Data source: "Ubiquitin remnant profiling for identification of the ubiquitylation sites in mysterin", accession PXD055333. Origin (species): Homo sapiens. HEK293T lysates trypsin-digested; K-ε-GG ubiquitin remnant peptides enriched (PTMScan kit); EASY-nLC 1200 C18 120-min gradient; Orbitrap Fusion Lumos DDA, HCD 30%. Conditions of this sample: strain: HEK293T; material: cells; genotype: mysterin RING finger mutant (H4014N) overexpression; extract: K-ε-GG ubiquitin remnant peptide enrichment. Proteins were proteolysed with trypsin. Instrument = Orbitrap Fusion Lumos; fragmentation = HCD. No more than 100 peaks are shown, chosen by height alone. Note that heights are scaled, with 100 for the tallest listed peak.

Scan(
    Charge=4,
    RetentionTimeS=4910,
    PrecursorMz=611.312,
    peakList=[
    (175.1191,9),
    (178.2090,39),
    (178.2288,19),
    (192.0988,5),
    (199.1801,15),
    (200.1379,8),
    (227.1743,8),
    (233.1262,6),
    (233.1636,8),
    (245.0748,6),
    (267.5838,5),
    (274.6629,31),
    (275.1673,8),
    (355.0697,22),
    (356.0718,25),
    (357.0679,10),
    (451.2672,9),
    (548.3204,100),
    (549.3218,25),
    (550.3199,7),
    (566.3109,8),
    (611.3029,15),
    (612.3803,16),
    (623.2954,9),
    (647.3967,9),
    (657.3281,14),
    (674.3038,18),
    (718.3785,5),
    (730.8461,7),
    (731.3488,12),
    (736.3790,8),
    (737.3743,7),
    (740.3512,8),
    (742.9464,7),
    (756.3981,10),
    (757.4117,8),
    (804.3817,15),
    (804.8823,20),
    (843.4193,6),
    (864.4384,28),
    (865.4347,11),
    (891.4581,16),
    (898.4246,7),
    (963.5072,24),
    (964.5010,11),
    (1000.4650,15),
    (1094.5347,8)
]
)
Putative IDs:
  WAHLDIAGVMTNK(gg)DEVPYLR, near certain, 99%
Mods: a diglycine remnant of ubiquitin on K13
Chemical formula: C109H168N30O32S
Share of listed intensity explained: 43%
Protein: Cytosol aminopeptidase (LAP3, P28838)
Taxon: Homo sapiens
Residues the ladder does not order: W1-D5, A7-G8, M10-K13, D14-E15, Y18-L19
Marked peaks: {"175.12": "y1", "451.27": "y3", "548.32": "y4", "274.66": "y4^2", "891.46": "y7", "623.30": "b5", "736.38": "b6", "864.44": "b8", "963.51": "b9", "898.42": "b15^2", "275.17": "y4^2 13C", "549.32": "y4 13C", "550.32": "y4 13C2", "865.43": "b8 13C"}